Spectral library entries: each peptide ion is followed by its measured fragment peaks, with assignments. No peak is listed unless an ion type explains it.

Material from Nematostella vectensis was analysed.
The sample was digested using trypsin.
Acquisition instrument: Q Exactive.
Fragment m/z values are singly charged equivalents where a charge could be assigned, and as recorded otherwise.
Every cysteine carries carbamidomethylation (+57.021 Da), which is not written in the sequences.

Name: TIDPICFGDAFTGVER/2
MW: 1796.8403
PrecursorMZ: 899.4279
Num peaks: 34
133.043 3 C(cam) immonium
175.119 9 y1
183.149 27 int(PI-CO)
185.092 5 int(DP-CO)
187.144 43 a2
211.144 14 int(PI)
213.087 12 int(DP)
215.139 12 b2
274.121 2 int(IC)
280.112 5 int(CF-CO)
304.162 5 y2
308.106 3 int(CF)
326.171 17 int(IDP)
330.166 15 b3
371.175 19 int(PIC)
427.220 11 b4
460.251 9 y4
480.155 3 int(CFGD)
486.202 7 int(DPIC)
540.302 3 b5
561.299 12 y5
690.289 3 int(PICFGD)
700.333 3 b6
708.368 13 y6
779.404 34 y7
792.363 7 y14++
894.429 11 y8
951.451 66 y9
1098.520 59 y10
1241.527 4 y11-NH3
1258.551 100 y11
1371.643 15 y12
1468.687 93 y13
1583.715 19 y14
ID confidence: high

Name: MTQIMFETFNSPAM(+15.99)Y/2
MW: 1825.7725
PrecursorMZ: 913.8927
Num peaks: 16
136.076 25 Y immonium
215.085 5 b2-H2O
233.095 5 b2
265.119 16 y2-CH4SO
316.132 33 int(PAM(+15.99))
329.117 36 y2
343.142 25 b3-H2O
343.196 5 int(TQI)
361.154 37 b3
400.153 8 y3
446.243 8 a4
474.240 26 b4
497.206 100 y4
584.238 19 y5
605.281 5 b5
734.338 4 b6-H2O
ID confidence: high

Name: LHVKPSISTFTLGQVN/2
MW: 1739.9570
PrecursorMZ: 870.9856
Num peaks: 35
120.081 18 F immonium
133.061 30 y1
171.113 6 int(LG)
186.087 34 int(GQ)
187.144 11 int(TL-CO)
200.139 6 int(QV-CO)
215.104 8 y2-NH3
215.138 11 int(TL)
223.155 7 a2
228.134 7 int(QV)
232.129 38 y2
237.134 4 int(HV)
251.150 100 b2
285.156 16 int(GQV)
299.172 19 int(LGQ)
342.178 7 y3-H2O
350.219 50 b3
400.177 5 y4-NH3
417.210 6 y4
478.312 10 b4
530.292 4 y5
682.388 7 b13-H2O++
746.917 3 b14-NH3++
775.486 10 b7
963.553 9 b9
1092.615 11 b10-H2O
1110.628 11 b10
1193.668 80 b11-H2O
1211.684 41 b11
1306.753 34 b12-H2O
1324.757 46 b12
1381.782 32 b13
1491.824 3 b14-H2O
1509.847 56 b14
1608.907 19 b15
ID confidence: high